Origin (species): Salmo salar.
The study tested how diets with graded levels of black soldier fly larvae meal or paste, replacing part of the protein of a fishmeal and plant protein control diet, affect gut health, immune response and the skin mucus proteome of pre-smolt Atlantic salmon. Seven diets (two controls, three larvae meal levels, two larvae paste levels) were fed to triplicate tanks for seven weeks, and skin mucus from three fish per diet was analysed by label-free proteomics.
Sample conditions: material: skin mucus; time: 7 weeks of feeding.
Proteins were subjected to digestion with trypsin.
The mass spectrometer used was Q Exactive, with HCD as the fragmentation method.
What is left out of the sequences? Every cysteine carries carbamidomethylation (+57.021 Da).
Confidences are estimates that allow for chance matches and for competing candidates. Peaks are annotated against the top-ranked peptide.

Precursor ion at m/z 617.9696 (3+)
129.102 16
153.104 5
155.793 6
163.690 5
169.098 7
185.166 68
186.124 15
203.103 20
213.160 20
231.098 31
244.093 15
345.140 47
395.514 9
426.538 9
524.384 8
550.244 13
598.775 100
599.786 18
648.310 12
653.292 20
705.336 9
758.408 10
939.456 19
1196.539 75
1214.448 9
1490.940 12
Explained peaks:
ion	m/z
y6	653.292
y9	939.456
y10²⁺	550.244
y11	1196.539
y11²⁺	598.775
y12²⁺	648.310
y13²⁺	705.336
b2	213.160
y1-H2O	129.102
a2	185.166
int KG	186.124
int TT	203.103
int TE	231.098
int EN	244.093
int TEN	345.140
Top hit: VLTENVPCGTKGTTCSK, probability 90%
Mods: only the fixed ones | Calculated mass: 1850.8866 Da | Error: +0.2 ppm | Explained intensity: 83% | Bond coverage: 7 of 16 | Organism: Salmo salar | Stretches of unproven order: V1-L2, T3-E4, G9-K11, G12-K17